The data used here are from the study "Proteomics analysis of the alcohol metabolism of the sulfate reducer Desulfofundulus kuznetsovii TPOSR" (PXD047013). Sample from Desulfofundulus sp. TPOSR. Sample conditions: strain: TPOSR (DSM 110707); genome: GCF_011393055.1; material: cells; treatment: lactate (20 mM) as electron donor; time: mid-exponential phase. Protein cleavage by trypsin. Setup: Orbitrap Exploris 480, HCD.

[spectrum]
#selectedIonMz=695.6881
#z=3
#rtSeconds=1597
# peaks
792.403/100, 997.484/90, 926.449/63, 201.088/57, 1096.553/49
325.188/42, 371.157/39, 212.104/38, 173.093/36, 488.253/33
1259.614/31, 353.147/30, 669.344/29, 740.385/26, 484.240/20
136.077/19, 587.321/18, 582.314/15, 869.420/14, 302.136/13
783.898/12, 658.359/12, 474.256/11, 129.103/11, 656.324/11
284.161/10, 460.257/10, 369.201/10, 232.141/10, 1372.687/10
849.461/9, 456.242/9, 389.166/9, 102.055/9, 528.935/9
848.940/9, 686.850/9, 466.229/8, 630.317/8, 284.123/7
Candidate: AETSIPNLYVAGEASGGVHGR, probability 0.99
Modified residues: none
Formula: C89H141N27O31
Precursor error: +6.6 ppm
Intensity explained: 88%
Bonds covered: 15 of 20
Observed mass: 2084.042 Da
Fragment annotation: 232.141: y2, 369.201: y3, 582.314: y6, 669.344: y7, 740.385: y8, 869.420: y9, 926.449: y10, 997.484: y11, 1096.553: y12, 1259.614: y13, 630.317: y13(2+), 1372.687: y14, 686.850: y14(2+), 792.403: y16(2+), 848.940: y17(2+), 201.088: b2, 302.136: b3, 389.166: b4, 783.898: y16-17(2+), 284.123: b3-18, 371.157: b4-18, 484.240: b5-18, 173.093: a2, 212.104: int(PN), 325.188: int(IPN), 488.253: int(PNLY), 587.321: int(PNLYV), 658.359: int(PNLYVA), 102.055: immonium E, 136.077: immonium Y